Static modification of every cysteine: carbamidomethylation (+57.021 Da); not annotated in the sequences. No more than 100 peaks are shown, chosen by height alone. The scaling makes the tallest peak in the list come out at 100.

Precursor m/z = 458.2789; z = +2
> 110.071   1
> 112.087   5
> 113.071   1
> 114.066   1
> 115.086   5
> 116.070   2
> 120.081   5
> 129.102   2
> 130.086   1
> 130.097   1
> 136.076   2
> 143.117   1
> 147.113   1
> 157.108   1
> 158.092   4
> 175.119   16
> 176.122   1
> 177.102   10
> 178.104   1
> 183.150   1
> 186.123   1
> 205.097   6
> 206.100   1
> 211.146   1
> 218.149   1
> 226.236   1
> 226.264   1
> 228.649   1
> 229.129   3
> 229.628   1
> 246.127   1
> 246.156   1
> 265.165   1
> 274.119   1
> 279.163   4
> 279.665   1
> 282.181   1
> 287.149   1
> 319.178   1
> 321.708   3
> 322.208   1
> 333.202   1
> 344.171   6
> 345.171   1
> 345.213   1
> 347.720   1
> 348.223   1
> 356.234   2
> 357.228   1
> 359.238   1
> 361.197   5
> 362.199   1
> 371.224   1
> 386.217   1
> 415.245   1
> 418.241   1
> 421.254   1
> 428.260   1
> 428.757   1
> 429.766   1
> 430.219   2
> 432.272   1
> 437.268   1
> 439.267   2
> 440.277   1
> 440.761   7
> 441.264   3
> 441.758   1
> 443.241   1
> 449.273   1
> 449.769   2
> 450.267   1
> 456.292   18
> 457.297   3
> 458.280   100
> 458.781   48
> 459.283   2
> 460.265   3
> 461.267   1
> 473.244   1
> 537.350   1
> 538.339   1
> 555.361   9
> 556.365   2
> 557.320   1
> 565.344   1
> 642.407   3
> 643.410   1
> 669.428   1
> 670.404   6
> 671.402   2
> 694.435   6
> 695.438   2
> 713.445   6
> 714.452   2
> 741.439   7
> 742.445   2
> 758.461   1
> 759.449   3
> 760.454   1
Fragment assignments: 112.087 is R-NH3 immonium, 120.081 is F immonium, 157.108 is y(1)-H2O, 158.092 is y(1)-NH3, 175.119 is y(1), 176.122 is y(1) iso1, 177.102 is a(2), 178.104 is a(2) iso1, 183.150 is int. PL-CO, 205.097 is b(2), 206.100 is b(2) iso1, 211.146 is int. PL, 228.649 is y(4)++, 229.129 is y(2)-NH3, 246.156 is y(2), 279.163 is b(5)++, 279.665 is b(5)++ iso1, 282.181 is int. PLA, 333.202 is a(3), 344.171 is b(3)-NH3, 345.171 is b(3)-NH3 iso1, 347.720 is y(6)-NH3++, 348.223 is y(6)-NH3++ iso1, 356.234 is y(6)++, 359.238 is y(3), 361.197 is b(3), 362.199 is b(3) iso1, 371.224 is b(7)++, 421.254 is y(7)-NH3++, 429.766 is y(7)++, 432.272 is a(4), 439.267 is y(4)-NH3, 443.241 is b(4)-NH3, 449.273 is precursor-H2O++, 449.769 is precursor-NH3++, 450.267 is precursor-NH3++ iso1, 456.292 is y(4), 457.297 is y(4) iso1, 458.280 is precursor++, 458.781 is precursor++ iso1, 459.283 is precursor++ iso2, 460.265 is b(4), 461.267 is b(4) iso1, 538.339 is y(5)-NH3, 555.361 is y(5), 556.365 is y(5) iso1, 557.320 is b(5), 642.407 is a(6), 643.410 is a(6) iso1, 670.404 is b(6), 671.402 is b(6) iso1, 694.435 is y(6)-NH3, 695.438 is y(6)-NH3 iso1, 713.445 is a(7), 714.452 is a(7) iso1, 741.439 is b(7), 742.445 is b(7) iso1
Best match: GFRVPLAR
Probability correct: 99%
PTMs: none
Formula: C42H70N14O9
Theoretical neutral mass: 914.5450 Da
Precursor error: -1.9 ppm
Observed mass: 914.543 Da
Specificity: one end was not made by the enzyme

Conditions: The digesting enzyme was trypsin. Mass spectrometer: Orbitrap Exploris 480.